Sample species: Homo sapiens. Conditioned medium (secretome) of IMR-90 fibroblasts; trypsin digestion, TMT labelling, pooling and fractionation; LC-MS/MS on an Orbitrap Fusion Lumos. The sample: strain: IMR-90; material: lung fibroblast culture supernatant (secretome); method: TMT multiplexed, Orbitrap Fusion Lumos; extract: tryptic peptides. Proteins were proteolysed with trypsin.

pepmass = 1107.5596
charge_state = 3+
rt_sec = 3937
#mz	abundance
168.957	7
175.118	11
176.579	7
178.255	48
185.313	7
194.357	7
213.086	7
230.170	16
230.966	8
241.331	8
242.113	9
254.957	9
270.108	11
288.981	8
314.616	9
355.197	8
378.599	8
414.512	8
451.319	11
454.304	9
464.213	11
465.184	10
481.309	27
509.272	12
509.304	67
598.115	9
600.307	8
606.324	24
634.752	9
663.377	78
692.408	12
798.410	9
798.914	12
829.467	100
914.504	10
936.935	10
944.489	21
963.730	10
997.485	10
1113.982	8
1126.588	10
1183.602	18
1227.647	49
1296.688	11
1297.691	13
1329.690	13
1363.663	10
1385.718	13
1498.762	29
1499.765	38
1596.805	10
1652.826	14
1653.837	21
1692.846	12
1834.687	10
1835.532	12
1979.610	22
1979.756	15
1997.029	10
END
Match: (tmtpro)-GFPGPPGPDGLPGSMGPP(ox)GTPSVDHGFLVTR
ID confidence: 95%
Modified residues: a TMTpro tag on the N-terminus and oxidation on P18
Intensity explained: 61%
Protein's organism: Homo sapiens
Precursor neutral mass: 3319.657 Da
Explained peaks: {"y1": 175.118, "int PD": 213.086, "int PGS": 242.113, "int GPD": 270.108, "int LPGS": 355.197, "int PPGPD": 464.213, "a2": 481.309, "b2": 509.304, "b4": 663.377, "y6": 692.408, "y15^2": 798.410, "y15^2+i": 798.914, "y7": 829.467, "b7": 914.504, "y8": 944.489, "b9": 1126.588, "b10": 1183.602, "y11": 1227.647, "b11": 1296.688, "b11+i": 1297.691, "y13": 1385.718, "y14": 1498.762, "y14+i": 1499.765, "y16": 1652.826, "y16+i": 1653.837}